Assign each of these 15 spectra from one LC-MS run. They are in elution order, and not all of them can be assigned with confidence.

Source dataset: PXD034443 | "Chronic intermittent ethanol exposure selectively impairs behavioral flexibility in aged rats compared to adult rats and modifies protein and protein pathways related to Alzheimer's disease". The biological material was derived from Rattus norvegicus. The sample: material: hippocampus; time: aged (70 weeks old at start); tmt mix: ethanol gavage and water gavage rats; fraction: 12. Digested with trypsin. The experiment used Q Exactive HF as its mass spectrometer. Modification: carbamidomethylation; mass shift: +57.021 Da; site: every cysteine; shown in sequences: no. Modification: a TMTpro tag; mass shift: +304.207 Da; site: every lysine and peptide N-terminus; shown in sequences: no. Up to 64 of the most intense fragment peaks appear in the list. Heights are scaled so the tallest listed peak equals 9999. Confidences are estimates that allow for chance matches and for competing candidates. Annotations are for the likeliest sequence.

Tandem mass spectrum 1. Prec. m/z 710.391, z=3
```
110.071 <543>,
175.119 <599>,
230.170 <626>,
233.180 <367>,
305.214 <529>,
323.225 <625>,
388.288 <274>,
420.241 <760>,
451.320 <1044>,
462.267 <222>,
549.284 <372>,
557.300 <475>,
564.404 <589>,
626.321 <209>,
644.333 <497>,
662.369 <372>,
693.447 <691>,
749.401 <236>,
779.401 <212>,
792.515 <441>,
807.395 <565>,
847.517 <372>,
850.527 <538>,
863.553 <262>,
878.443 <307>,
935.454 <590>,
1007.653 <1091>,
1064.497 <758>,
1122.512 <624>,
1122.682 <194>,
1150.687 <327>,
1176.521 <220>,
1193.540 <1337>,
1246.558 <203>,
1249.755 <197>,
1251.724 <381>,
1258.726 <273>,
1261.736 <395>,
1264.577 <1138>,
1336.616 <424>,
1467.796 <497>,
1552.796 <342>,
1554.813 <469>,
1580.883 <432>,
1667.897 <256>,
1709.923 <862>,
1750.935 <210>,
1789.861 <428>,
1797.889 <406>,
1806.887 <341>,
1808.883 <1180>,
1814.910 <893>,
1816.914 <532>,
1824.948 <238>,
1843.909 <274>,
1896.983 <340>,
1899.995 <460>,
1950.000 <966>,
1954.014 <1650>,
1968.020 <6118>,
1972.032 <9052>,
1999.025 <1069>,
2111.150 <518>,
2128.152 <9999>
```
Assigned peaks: y1 +R at 175.119, y4 +TVS at 462.267, y6 +KL at 1007.653, y7 +D at 1122.682, y8 +E at 1251.724, y10 +SE at 1467.796, y11 +L at 1580.883, y12 +E at 1709.923, b1 +D at 420.241, b2 +E at 549.284, b3 +L at 662.369, b4 +S at 749.401, b5 +E at 878.443, b7 +ED at 1122.512, b8 +K at 1554.813, b9 +L at 1667.897, b10-H2O at 1750.935, intact tag at 305.214
Top hit: DELSEEDKLTVSR
Conf.: probable
Monoisotopic mass: 2128.1509 Da
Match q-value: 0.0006

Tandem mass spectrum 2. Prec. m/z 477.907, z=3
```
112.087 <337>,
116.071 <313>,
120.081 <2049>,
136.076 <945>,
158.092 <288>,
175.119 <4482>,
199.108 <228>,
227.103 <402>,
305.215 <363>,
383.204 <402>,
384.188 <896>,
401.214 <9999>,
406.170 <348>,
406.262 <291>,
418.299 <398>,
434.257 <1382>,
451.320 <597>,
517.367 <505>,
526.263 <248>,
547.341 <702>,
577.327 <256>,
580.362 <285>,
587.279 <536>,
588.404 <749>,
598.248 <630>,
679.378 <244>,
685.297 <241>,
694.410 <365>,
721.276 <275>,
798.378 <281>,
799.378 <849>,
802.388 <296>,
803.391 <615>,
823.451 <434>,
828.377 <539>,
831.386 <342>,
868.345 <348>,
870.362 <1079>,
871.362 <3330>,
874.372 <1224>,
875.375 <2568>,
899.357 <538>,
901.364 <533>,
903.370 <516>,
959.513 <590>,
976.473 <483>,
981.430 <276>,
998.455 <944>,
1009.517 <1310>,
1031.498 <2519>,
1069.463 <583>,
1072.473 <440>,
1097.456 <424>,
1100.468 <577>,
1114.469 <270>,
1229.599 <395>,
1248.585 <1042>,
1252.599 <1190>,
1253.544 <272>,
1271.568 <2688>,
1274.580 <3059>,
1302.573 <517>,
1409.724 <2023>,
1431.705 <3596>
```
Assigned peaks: y1 +R at 175.119, y3 +PE at 401.214, y8 at 998.455, b1 +E at 434.257, b2 +L at 547.341, b3 +F at 694.410, b4 +E at 823.451, b6 +AD(na) at 1031.498, y1-NH3 at 158.092, y3-H2O at 383.204, y3-NH3 at 384.188, y6-NH3 at 721.276, y7-NH3 at 868.345, y8-NH3 at 981.430, a1 at 406.262, p at 1431.705, imm. R-NH3 at 112.087, imm. F at 120.081, intact tag at 305.215
Top hit: ELFEADPER with a sodium ion in place of a proton (+21.982 Da); the site is not settled
Conf.: probable
Source protein: Glucose-6-phosphate isomerase (Gpi, Q6P6V0)
Location: 28-36

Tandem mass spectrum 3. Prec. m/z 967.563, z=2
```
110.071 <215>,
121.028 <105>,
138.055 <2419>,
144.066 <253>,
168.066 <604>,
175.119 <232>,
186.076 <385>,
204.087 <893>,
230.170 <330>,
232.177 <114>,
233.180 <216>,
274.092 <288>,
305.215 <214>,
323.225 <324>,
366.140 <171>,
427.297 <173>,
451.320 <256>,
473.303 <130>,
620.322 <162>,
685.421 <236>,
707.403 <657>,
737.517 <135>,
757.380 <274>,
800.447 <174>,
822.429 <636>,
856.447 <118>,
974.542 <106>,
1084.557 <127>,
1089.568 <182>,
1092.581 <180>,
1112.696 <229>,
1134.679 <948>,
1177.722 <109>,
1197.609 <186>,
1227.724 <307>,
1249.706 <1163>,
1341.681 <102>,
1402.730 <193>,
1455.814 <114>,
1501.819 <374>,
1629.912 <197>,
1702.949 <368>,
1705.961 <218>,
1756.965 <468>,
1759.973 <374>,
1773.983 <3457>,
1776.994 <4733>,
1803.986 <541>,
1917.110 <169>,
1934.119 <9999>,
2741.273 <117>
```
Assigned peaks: y1 +K at 451.320, y3 +AY at 685.421, y4 +D(na) at 822.429, y7 +IFD at 1197.609, b1 +K at 737.517, b4 +IFD at 1112.696, b5 +D(na) at 1249.706, p at 1934.119, intact tag at 305.215
Top hit: KIFDDAYK with a sodium ion in place of a proton (+21.982 Da) (unlocalised)
Conf.: possible

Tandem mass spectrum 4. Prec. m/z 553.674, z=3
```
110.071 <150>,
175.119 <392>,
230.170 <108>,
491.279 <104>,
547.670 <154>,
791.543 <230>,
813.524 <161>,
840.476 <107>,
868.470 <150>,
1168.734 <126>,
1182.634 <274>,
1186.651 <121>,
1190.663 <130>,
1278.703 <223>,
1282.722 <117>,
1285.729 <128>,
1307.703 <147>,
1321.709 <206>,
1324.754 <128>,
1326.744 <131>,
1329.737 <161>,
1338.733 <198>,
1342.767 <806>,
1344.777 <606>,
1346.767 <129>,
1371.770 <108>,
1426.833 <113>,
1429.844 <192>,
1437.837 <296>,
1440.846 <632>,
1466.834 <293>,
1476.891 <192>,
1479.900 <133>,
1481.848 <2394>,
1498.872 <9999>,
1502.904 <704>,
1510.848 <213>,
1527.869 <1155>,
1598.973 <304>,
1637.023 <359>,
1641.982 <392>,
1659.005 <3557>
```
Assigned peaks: no ion series assigned
Top hit: not identified

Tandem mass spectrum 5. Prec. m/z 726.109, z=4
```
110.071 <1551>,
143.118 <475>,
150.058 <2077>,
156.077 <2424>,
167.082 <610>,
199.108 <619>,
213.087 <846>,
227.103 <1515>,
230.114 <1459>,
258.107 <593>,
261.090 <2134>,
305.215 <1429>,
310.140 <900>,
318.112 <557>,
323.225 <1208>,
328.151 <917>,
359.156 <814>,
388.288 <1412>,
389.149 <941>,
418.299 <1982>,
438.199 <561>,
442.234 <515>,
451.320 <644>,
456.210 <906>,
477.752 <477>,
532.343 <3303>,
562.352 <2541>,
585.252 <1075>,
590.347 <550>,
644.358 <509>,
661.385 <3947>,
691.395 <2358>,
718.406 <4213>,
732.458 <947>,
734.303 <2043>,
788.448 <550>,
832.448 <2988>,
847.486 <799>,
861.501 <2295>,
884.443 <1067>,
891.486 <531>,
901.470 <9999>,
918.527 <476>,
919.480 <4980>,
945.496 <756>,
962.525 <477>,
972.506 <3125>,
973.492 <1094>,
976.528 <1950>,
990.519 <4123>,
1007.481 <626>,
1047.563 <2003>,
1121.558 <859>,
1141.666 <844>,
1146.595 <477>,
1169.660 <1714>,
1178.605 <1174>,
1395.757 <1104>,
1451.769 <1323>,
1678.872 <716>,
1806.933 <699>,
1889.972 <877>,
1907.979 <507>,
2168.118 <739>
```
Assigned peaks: y1 +M at 150.058, y6 at 734.303, b1 +L at 418.299, b2 +N at 532.343, b3 +E at 661.385, b4 +G at 718.406, b5 +N at 832.448, b6 +S at 919.480, b7 +A at 990.519, b8 +M at 1121.558, b15 at 2168.118, y2-H2O at 261.090, y3-H2O at 389.149, b3-NH3 at 644.358, b6-H2O at 901.470, b7-H2O at 972.506, b7-NH3 at 973.492, a6 at 891.486, a7 at 962.525, internal EP-CO at 199.108, internal EP at 227.103, internal TQ at 230.114, internal QE at 258.107, internal PET-H2O at 310.140, internal MAN(deam) at 318.112, internal PET at 328.151, internal ETQ at 359.156, internal PETQ at 456.210, internal EK at 562.352, internal PETQE at 585.252, internal EKE at 691.395, internal GIEK at 732.458, internal EKEP at 788.448, intact tag at 305.215
Top hit: LNEGNSAMAN(deam)GIEKEPETQEM
Conf.: probable
Monoisotopic mass: 2900.4029 Da
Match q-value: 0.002

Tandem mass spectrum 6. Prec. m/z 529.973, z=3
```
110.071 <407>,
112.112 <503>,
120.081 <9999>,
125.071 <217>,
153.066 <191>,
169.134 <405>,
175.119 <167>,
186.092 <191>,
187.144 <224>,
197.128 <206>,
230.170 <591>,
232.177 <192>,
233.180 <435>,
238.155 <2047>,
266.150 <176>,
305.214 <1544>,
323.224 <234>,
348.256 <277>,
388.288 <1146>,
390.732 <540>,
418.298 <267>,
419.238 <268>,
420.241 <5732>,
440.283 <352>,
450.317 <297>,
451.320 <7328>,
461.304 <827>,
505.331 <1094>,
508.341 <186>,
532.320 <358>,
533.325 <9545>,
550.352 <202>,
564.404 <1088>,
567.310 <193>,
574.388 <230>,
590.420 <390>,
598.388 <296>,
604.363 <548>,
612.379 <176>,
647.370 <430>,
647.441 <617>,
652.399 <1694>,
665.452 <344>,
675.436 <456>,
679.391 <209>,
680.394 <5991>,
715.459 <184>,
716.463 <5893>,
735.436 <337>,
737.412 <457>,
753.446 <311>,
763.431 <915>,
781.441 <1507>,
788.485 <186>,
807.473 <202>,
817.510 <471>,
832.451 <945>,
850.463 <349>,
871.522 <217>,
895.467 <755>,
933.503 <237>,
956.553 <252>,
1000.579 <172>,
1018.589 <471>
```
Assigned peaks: y1 +K at 451.320, y2 +I at 564.404, y3 +T(-h2o) at 647.441, y4 +C at 807.473, b1 +D at 420.241, b2 +L at 533.325, b3 +F at 680.394, b4 +T at 781.441, b4-H2O at 763.431, a2 at 505.331, a3 at 652.399, a4 at 753.446, internal T(-h2o)I-CO at 169.134, internal T(-h2o)I at 197.128, imm. F at 120.081, intact tag at 305.214
Top hit: DLFTCT(-h2o)IK
Conf.: probable
Monoisotopic mass: 1586.8987 Da
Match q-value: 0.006
Source protein: Cullin-associated NEDD8-dissociated protein 1 (Cand1, P97536)
Location: 567-574

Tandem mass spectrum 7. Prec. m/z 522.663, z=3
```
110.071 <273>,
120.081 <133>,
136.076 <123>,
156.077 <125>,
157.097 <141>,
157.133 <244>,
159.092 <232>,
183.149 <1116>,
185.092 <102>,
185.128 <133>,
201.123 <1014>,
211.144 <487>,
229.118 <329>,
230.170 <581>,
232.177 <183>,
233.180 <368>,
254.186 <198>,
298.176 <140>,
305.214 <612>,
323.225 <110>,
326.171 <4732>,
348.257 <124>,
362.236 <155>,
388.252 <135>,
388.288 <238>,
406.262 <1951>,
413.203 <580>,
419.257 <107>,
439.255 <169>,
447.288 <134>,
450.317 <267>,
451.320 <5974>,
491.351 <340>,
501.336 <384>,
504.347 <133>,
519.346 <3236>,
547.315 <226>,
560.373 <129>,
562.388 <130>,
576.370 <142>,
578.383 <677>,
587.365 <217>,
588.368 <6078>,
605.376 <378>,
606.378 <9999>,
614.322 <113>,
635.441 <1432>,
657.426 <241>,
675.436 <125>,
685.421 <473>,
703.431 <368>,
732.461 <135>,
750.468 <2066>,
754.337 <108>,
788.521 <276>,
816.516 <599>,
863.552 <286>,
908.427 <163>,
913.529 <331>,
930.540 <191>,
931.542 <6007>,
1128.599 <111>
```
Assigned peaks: y1 +K at 451.320, y3 +LA at 635.441, y4 +D at 750.468, y5 +L at 863.552, b1 +T at 406.262, b2 +I at 519.346, b3 +S at 606.378, b4 +P at 703.431, b5 +L at 816.516, b6 +D at 931.542, y2-H2O at 504.347, y4-H2O at 732.461, b2-H2O at 501.336, b3-H2O at 588.368, b4-H2O at 685.421, b6-H2O at 913.529, a2 at 491.351, a3 at 578.383, a4 at 675.436, a5 at 788.521, internal SP-CO at 157.097, internal LA-CO at 157.133, internal PL-CO at 183.149, internal SP at 185.092, internal LA at 185.128, internal IS at 201.123, internal PL at 211.144, internal LD at 229.118, internal ISP at 298.176, internal PLD at 326.171, internal SPLD at 413.203, internal PLDL at 439.255, intact tag at 305.214
Top hit: TISPLDLAK
Conf.: confident
Monoisotopic mass: 1564.9685 Da
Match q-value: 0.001
Source protein: Poly(rC) binding protein 1 (Pcbp1, A0A8I6AH91)
Location: 229-237

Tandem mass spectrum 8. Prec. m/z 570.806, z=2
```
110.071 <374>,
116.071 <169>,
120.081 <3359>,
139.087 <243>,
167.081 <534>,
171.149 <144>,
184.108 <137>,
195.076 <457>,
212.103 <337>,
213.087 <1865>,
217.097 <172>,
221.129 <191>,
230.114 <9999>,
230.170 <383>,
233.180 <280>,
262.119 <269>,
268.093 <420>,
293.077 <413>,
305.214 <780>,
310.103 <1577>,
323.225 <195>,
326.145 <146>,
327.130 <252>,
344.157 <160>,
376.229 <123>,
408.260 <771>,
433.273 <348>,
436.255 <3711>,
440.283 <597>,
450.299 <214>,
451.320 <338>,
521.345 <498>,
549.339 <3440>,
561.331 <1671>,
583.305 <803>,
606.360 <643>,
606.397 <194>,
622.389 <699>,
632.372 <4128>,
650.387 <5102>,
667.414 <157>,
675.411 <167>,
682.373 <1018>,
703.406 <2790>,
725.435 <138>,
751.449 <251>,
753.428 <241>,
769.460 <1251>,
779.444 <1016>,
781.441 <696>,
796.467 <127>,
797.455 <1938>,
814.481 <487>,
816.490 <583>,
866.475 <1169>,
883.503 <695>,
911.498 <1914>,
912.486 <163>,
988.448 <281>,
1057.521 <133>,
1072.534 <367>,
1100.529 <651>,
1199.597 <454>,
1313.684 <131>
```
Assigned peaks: y2 +PN at 230.114, y3 +N at 344.157, b1 +M at 436.255, b2 +L at 549.339, b3 +T at 650.387, b4 +F at 797.455, b5 +N at 911.498, y2-H2O at 212.103, y2-NH3 at 213.087, y3-H2O at 326.145, y3-NH3 at 327.130, b3-H2O at 632.372, b4-H2O at 779.444, a1 at 408.260, a2 at 521.345, a3 at 622.389, a4 at 769.460, a5 at 883.503, internal FN at 262.119, imm. F at 120.081, intact tag at 305.214
Top hit: MLTFNPN
Conf.: probable
Monoisotopic mass: 1139.5970 Da
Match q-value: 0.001

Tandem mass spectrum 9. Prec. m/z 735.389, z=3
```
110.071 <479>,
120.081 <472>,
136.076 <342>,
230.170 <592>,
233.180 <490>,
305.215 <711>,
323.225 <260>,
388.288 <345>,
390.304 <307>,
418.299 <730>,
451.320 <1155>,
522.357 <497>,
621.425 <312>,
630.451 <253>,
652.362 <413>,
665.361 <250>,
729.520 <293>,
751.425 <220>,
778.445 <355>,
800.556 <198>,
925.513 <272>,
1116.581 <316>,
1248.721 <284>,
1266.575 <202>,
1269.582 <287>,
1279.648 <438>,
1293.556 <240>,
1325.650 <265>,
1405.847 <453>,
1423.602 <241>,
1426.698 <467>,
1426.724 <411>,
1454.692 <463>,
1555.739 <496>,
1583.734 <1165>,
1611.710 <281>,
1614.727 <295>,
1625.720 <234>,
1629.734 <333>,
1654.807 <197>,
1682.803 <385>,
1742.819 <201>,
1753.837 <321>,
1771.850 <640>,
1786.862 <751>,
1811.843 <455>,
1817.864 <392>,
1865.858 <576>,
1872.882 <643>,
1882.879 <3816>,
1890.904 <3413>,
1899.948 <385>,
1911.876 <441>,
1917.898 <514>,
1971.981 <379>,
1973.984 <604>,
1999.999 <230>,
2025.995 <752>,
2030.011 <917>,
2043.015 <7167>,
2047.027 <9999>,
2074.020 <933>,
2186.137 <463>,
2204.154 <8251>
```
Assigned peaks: y1 +K at 451.320, y2 +A at 522.357, y3 +V at 621.425, y7 at 1116.581, y8 +Y at 1279.648, y9 +F at 1426.724, y12 +CSL at 1786.862, b1 +L at 418.299, b3 +CS at 665.361, b4 +L at 778.445, b5 +F at 925.513, b9 at 1454.692, b10 +E at 1583.734, b11 +V at 1682.803, b12 +A at 1753.837, a1 at 390.304, a9 at 1426.698, a10 at 1555.739, a11 at 1654.807, p at 2204.154, imm. F at 120.081, imm. Y at 136.076, intact tag at 305.215
Top hit: LCSLFYTNEEVAK with a sodium ion in place of a proton (+21.982 Da); the site is not settled
Conf.: probable
Source protein: Matrin-3 (Matr3, P43244)
Location: 803-815

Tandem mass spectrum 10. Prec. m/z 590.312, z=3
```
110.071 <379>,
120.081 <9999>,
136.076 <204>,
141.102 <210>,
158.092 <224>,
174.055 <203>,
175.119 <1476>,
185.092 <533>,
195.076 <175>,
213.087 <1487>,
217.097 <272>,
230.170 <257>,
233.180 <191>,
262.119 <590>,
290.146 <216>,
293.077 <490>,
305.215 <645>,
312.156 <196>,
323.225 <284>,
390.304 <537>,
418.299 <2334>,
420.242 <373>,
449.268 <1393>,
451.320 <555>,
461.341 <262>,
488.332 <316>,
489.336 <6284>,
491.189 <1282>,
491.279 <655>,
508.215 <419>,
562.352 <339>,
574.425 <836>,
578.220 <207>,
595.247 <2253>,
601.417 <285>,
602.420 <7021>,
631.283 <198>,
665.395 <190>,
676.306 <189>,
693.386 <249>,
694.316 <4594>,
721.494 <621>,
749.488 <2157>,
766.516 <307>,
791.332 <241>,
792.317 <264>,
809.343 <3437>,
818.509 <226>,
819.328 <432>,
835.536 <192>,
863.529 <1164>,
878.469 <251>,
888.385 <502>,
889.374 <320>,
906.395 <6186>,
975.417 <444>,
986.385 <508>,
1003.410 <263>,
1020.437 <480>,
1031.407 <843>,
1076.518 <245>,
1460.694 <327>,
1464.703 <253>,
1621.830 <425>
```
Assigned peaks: y1 +R at 175.119, y2 +D at 290.146, y3 +W(diox) at 508.215, y4 +S at 595.247, y5 +V at 694.316, y6 +D at 809.343, y7 +P at 906.395, y8 +N at 1020.437, b1 +L at 418.299, b2 +A at 489.336, b3 +L at 602.420, b4 +F at 749.488, b5 +N at 863.529, y1-NH3 at 158.092, y3-NH3 at 491.189, y4-NH3 at 578.220, y6-H2O at 791.332, y6-NH3 at 792.317, y7-H2O at 888.385, y7-NH3 at 889.374, y8-NH3 at 1003.410, a1 at 390.304, a2 at 461.341, a3 at 574.425, a4 at 721.494, a5 at 835.536, internal PD-CO at 185.092, internal PD at 213.087, internal FN at 262.119, internal PDV at 312.156, imm. F at 120.081, intact tag at 305.215
Top hit: LALFNPDVSW(diox)DR
Conf.: probable
Monoisotopic mass: 1767.9116 Da
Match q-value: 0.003

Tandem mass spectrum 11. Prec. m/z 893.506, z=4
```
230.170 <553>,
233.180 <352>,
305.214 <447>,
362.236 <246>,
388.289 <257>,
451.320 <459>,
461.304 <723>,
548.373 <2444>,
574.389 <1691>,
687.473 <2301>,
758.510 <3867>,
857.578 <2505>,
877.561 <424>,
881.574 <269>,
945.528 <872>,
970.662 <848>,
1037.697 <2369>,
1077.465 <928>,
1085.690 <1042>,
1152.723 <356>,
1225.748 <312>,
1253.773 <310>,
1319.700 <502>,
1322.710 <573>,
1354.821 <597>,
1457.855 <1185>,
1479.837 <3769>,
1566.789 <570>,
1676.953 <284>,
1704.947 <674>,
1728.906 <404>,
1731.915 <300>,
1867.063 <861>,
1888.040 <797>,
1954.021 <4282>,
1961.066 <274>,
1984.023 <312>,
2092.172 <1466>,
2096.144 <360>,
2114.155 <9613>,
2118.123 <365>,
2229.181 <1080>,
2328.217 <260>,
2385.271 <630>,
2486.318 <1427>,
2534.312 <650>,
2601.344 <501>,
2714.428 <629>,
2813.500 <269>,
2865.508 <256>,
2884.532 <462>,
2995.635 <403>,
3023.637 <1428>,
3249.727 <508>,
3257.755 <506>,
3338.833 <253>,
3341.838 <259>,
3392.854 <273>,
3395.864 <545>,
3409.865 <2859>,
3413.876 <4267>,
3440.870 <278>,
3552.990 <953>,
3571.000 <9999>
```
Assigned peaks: y1 +K at 451.320, y2 +P at 548.373, y4 +GK at 1037.697, y5 +D at 1152.723, y6 +T at 1253.773, y7 +T at 1354.821, y12 at 1867.063, y15 +PGA at 2092.172, y16 +D(na) at 2229.181, y18 +GV at 2385.271, y19 +T at 2486.318, y20 +D at 2601.344, y21 +L at 2714.428, y22 +V at 2813.500, y23 +A at 2884.532, b1 +G at 362.236, b2 +V at 461.304, b3 +L at 574.389, b4 +I at 687.473, b5 +A at 758.510, b6 +V at 857.578, b7 +L at 970.662, b8 +D at 1085.690, b12 at 1479.837, b15 +PGA at 1704.947, b19 at 2118.123, b23 at 2534.312, b25 +GK at 3023.637, b10-H2O at 1225.748, a15 at 1676.953, a25 at 2995.635, p at 3571.000, intact tag at 305.214
Top hit: GVLIAVLDTGVDPGAPGMQVTTDGKPK with a sodium ion in place of a proton (+21.982 Da) (unlocalised)
Conf.: probable
Source protein: Tripeptidyl-peptidase 2 (Tpp2, Q64560)
Location: 37-63

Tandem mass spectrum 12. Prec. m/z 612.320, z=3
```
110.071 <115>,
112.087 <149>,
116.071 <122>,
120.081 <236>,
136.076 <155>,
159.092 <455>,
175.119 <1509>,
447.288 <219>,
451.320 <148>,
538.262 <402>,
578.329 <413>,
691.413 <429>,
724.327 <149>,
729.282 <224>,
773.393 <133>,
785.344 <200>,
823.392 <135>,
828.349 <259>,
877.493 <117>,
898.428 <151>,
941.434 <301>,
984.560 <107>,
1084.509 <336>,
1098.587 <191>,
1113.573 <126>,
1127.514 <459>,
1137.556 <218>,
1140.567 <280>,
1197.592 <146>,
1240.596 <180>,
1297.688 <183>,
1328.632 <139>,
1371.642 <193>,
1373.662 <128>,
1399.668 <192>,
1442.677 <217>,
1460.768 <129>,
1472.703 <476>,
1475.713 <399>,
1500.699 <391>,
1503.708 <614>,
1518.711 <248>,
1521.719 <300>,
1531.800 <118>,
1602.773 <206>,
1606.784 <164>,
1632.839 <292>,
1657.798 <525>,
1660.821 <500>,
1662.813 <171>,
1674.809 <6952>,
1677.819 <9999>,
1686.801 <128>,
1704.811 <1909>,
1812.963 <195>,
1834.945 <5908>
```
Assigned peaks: no ion series assigned
Top hit: no confident match

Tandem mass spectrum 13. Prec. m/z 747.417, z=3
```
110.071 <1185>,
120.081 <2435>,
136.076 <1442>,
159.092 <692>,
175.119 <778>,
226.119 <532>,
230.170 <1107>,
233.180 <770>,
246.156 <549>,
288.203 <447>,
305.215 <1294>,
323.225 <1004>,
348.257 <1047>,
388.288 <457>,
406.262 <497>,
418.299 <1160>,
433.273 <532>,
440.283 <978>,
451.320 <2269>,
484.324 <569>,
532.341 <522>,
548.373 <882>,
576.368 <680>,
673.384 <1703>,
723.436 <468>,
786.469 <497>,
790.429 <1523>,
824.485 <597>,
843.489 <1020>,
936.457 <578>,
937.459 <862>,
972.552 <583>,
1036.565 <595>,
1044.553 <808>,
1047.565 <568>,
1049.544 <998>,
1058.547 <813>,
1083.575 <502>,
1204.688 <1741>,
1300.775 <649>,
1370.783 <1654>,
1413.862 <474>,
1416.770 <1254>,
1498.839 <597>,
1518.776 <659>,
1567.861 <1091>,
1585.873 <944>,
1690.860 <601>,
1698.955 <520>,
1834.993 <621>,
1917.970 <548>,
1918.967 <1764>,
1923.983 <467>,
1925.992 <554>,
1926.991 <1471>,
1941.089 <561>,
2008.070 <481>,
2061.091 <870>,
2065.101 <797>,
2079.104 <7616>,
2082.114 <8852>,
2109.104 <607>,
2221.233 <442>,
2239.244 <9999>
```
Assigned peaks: y1 +K at 451.320, y8 at 1204.688, y10 +PD at 1416.770, y14 at 1834.993, b1 +T at 406.262, b3 +GL at 576.368, b4 +F at 723.436, b5 +T at 824.485, b7 +PD at 1036.565, b11 at 1518.776, b13 +AT at 1690.860, a3 at 548.373, imm. F at 120.081, intact tag at 305.215
Top hit: TGLFTPDLAFEATVK, carrying a sodium ion in place of a proton (+21.982 Da) at an undetermined site
Conf.: probable

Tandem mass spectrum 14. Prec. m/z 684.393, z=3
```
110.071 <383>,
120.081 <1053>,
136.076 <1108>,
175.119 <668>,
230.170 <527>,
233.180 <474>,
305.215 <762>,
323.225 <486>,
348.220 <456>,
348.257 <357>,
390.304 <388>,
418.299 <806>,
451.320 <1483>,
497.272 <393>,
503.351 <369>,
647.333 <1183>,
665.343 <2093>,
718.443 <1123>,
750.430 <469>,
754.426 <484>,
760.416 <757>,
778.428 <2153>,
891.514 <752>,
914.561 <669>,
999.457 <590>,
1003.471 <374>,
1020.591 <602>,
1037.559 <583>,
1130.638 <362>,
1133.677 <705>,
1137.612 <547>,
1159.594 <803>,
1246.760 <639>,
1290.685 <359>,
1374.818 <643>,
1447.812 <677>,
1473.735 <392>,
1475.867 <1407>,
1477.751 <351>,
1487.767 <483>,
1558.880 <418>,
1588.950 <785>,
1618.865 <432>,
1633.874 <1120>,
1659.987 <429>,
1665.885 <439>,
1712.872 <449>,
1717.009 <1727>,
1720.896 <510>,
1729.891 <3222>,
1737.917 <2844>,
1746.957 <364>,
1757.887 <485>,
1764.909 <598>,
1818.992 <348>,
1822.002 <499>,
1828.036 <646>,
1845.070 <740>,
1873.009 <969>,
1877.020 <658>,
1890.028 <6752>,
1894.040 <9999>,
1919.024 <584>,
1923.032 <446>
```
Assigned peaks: y1 +K at 451.320, y7 at 1130.638, y10 +GFL at 1447.812, y12 +GE at 1633.874, b1 +I at 418.299, b8 at 1159.594, b11 +LSQ at 1487.767, a1 at 390.304, imm. F at 120.081, intact tag at 305.215
Top hit: IGEGFLTDLSQLK and a sodium ion in place of a proton (+21.982 Da), position not fixed by the fragments
Conf.: possible

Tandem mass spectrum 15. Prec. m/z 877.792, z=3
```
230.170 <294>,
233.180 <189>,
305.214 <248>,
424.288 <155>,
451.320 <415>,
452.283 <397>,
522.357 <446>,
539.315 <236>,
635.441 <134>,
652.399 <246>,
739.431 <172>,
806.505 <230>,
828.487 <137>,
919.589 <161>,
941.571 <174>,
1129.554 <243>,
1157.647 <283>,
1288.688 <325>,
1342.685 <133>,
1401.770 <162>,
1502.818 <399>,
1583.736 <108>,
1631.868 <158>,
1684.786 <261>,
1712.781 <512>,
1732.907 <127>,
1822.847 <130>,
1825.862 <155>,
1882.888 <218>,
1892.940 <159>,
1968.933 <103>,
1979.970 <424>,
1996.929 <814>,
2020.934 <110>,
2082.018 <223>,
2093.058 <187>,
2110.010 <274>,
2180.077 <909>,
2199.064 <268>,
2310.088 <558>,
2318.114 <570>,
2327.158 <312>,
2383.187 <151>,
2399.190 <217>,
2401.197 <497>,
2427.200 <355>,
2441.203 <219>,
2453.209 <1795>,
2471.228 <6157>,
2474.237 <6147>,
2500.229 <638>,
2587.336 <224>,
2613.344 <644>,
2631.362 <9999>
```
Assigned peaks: y1 +K at 451.320, y2 +A at 522.357, y3 +I at 635.441, y5 +GN at 806.505, y6 +L at 919.589, y8 +SE(na) at 1157.647, y9 +M at 1288.688, y10 +L at 1401.770, y11 +T at 1502.818, y12 +E at 1631.868, y13 +T at 1732.907, y14 +C at 1892.940, y15 +S at 1979.970, y16 +L at 2093.058, y17 +S at 2180.077, b1 +F at 452.283, b2 +S at 539.315, b3 +L at 652.399, b4 +S at 739.431, b7 +CTE at 1129.554, b12 at 1712.781, b13 +L at 1825.862, b14 +G at 1882.888, b15 +N at 1996.929, b16 +I at 2110.010, a1 at 424.288, a12 at 1684.786, a15 at 1968.933, a16 at 2082.018, p at 2631.362, intact tag at 305.214
Top hit: FSLSCTETLMSELGNIAK, carrying a sodium ion in place of a proton (+21.982 Da) at an undetermined site
Conf.: probable
Source protein: Guanine deaminase (Gda, Q9WTT6)
Location: 214-231